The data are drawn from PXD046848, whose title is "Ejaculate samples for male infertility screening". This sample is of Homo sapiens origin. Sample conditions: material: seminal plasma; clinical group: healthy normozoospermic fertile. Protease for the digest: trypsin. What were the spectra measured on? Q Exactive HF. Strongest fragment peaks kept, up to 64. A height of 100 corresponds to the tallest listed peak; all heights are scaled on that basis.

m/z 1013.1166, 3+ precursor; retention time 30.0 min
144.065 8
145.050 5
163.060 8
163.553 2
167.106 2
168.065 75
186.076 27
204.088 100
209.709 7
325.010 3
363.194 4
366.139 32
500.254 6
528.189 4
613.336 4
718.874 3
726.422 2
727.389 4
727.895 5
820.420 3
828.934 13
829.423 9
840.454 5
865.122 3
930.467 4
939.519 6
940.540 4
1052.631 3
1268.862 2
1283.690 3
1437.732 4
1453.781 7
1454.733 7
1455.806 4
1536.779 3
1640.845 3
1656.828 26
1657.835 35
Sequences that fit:
* GN[Glycan:HexNAc3Hex6]ETIVNLIHSTR as its M+2 isotope, probable
Modifications: an N-glycan of composition HexNAc3Hex6 on N2 | Backbone bonds with an ion: 7 of 12 | Protein match: Carboxypeptidase E (CPE, P16870) | Protein positions: 138-150 | Protein's organism: Homo sapiens | Residues the ladder does not order: G1-T4, S11-R13
Matched peaks:
204.088  oxonium HexNAc
168.065  oxonium HexNAc-2H2O
1657.835  Y1 13C
366.139  oxonium HexHexNAc
186.076  oxonium HexNAc-H2O
1656.828  Y1
828.934  Y1(2+)
144.065  oxonium HexNAc fragment
1453.781  Y0
500.254  y4
939.519  y8
840.454  y7
727.895  Y0(2+) 13C
613.336  y5
727.389  Y0(2+)
930.467  Y2(2+)
528.189  oxonium Hex2HexNAc
363.194  y3
1052.631  y9
726.422  y6